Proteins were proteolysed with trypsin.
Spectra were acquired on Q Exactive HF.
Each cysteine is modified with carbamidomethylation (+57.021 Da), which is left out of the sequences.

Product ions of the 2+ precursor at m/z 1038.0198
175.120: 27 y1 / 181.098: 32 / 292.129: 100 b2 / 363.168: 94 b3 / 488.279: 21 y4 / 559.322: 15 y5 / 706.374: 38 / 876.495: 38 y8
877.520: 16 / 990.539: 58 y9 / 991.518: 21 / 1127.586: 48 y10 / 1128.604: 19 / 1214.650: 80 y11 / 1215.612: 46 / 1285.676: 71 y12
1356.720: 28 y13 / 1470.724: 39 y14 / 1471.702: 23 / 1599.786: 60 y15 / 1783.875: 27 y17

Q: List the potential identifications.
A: YQAIENAASHNGIFAALER 99%

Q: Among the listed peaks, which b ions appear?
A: b2 and b3.

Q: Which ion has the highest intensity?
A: That's b2 at m/z 292.129, in other words the first 2 residues (YQ), charge 1+.

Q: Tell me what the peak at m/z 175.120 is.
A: Ion: y1. m/z: 175.120. Corresponds to the last residue (R), charge 1+.